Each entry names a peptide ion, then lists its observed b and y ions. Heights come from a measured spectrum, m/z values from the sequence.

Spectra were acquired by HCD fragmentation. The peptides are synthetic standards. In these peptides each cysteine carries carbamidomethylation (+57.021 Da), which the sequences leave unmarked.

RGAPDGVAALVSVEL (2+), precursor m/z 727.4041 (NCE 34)
• 132.102,7 y1
• 261.145,12 y2
• 285.167,2 b3
• 327.172,9 b7^2
• 360.213,3 y3
• 362.690,52 b8^2
• 398.209,68 b9^2
• 447.245,2 y4
• 454.751,30 b10^2
• 497.247,18 b5
• 504.285,7 b11^2
• 547.801,6 b12^2
• 554.268,4 b6
• 653.337,17 b7
• 724.374,32 b8
• 795.411,100 b9
• 908.495,60 b10
• 1007.563,30 b11
• 1094.595,21 b12
• 1193.664,13 b13
• 1322.706,3 b14

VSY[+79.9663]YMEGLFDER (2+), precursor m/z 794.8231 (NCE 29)
• 175.119,16 y1
• 187.108,17 b2
• 304.162,46 y2
• 419.188,16 y3
• 430.137,36 b3
• 566.257,35 y4
• 593.201,25 b4
• 679.341,14 y5
• 736.362,100 y6
• 745.289,13 y11^2
• 865.405,69 y7
• 996.445,73 y8
• 1159.509,71 y9
• 1402.538,34 y10
• 1489.571,12 y11

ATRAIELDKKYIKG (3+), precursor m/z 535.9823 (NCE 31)
• 173.092,5 b2
• 204.134,49 y2
• 304.692,5 y5^2
• 317.218,5 y3
• 321.682,5 b6^2
• 329.193,5 b3
• 368.739,81 y6^2
• 400.230,5 b4
• 426.253,12 y7^2
• 480.282,15 y4
• 482.795,34 y8^2
• 513.314,20 b5
• 563.833,29 b10^2
• 608.377,27 y5
• 639.377,2 y11^2
• 642.357,68 b6
• 645.364,41 b11^2
• 701.906,100 b12^2
• 736.472,10 y6
• 755.441,20 b7
• 851.499,12 y7
• 870.468,78 b8
• 964.583,5 y8
• 998.563,10 b9

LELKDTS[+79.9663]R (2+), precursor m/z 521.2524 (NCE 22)
• 175.119,18 y1
• 243.134,86 b2
• 342.117,4 y2
• 356.218,21 b3
• 400.189,100 y6^2
• 443.165,17 y3
• 464.710,13 y7^2
• 484.313,7 b4
• 558.192,24 y4
• 599.340,48 b5
• 686.287,25 y5
• 799.371,45 y6

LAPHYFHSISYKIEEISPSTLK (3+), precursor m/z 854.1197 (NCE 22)
• 147.113,27 y1
• 419.240,18 b4
• 533.777,18 b9^2
• 545.329,36 y5
• 582.303,27 b5
• 632.361,64 y6
• 722.872,73 b12^2
• 745.445,27 y7
• 779.414,82 b13^2
• 843.936,100 b14^2
• 874.488,36 y8
• 908.457,45 b15^2
• 916.494,36 y16^2
• 964.999,55 b16^2
• 990.028,36 y17^2
• 1003.531,91 y9
• 1008.515,55 b17^2
• 1071.560,55 y18^2
• 1116.615,100 y10
• 1140.089,36 y19^2
• 1188.615,64 y20^2

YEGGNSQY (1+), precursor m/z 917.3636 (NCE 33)
• 293.113,100 b2
• 310.140,22 y2
• 350.135,22 b3
• 407.156,16 b4
• 521.199,15 b5
• 608.231,34 b6
• 625.258,19 y6

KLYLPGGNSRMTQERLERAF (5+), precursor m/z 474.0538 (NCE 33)
• 166.086,7 y1
• 237.123,1 y2
• 242.186,4 b2
• 393.224,2 y3
• 396.230,5 y6^2
• 405.250,35 b3
• 508.596,1 y12^3
• 518.334,19 b4
• 522.267,1 y4
• 524.780,1 y8^2
• 546.611,3 y13^3
• 565.618,13 y14^3
• 575.304,2 y9^2
• 584.625,100 y15^3
• 616.976,96 y16^3
• 635.351,2 y5
• 640.824,3 y10^2

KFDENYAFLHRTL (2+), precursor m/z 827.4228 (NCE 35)
• 233.150,3 y2
• 276.171,25 b2
• 389.251,56 y3
• 391.198,32 b3
• 510.785,1 y8^2
• 520.240,18 b4
• 526.310,91 y4
• 567.806,3 y9^2
• 632.328,4 y10^2
• 633.301,1 b10^2
• 634.283,7 b5
• 639.394,63 y5
• 689.841,7 y11^2
• 711.352,7 b11^2
• 761.875,3 b12^2
• 763.375,9 y12^2
• 786.462,75 y6
• 797.346,7 b6
• 857.499,100 y7
• 1015.452,7 b8
• 1020.562,56 y8
• 1128.536,4 b9
• 1134.605,51 y9
• 1263.648,37 y10
• 1265.595,10 b10
• 1378.675,40 y11
• 1525.743,12 y12

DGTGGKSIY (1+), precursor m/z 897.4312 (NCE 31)
• 331.125,6 b4
• 388.146,31 b5
• 510.292,15 y4
• 516.241,35 b6
• 603.273,100 b7
• 624.335,10 y6
• 716.357,59 b8
• 782.404,16 y8

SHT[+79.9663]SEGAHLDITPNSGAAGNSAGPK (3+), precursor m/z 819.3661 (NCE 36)
• 147.113,22 y1
• 225.098,100 b2
• 244.166,34 y2
• 301.187,32 y3
• 372.224,12 y4
• 406.112,8 b3
• 444.156,37 b8^2
• 459.256,14 y5
• 500.698,12 b9^2
• 558.211,94 b10^2
• 564.276,14 y13^2
• 622.187,7 b5
• 630.321,33 y7
• 701.358,39 y8
• 750.245,9 b7
• 772.395,21 y9
• 829.416,38 y10
• 916.448,61 y11
• 1030.491,29 y12
• 1127.544,92 y13
• 1228.592,17 y14

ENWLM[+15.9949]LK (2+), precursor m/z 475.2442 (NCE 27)
• 147.113,32 y1
• 244.093,17 b2
• 260.197,36 y2
• 353.701,16 y5^2
• 407.232,100 y3
• 410.723,4 y6^2
• 430.172,4 b3
• 520.316,85 y4
• 706.396,65 y5
• 820.439,9 y6

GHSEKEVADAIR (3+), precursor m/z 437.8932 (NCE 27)
• 175.119,9 y1
• 195.088,48 b2
• 273.156,3 y5^2
• 282.120,6 b3
• 288.203,6 y2
• 322.690,3 y6^2
• 334.654,16 b6^2
• 359.240,32 y3
• 384.188,17 b7^2
• 411.162,7 b4
• 419.706,6 b8^2
• 451.259,13 y8^2
• 474.267,56 y4
• 477.220,5 b9^2
• 512.738,1 b10^2
• 515.780,3 y9^2
• 539.257,7 b5
• 545.304,100 y5
• 559.296,44 y10^2
• 644.373,31 y6
• 668.300,11 b6
• 767.368,2 b7
• 773.415,13 y7
• 901.510,3 y8

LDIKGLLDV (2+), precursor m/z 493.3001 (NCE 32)
• 118.086,79 y1
• 229.118,60 b2
• 233.113,95 y2
• 342.202,11 b3
• 346.197,5 y3
• 434.761,3 b8^2
• 470.297,8 b4
• 516.303,3 y5
• 527.319,71 b5
• 640.403,100 b6
• 644.398,29 y6
• 753.487,31 b7
• 757.482,38 y7
• 868.514,50 b8
• 872.509,36 y8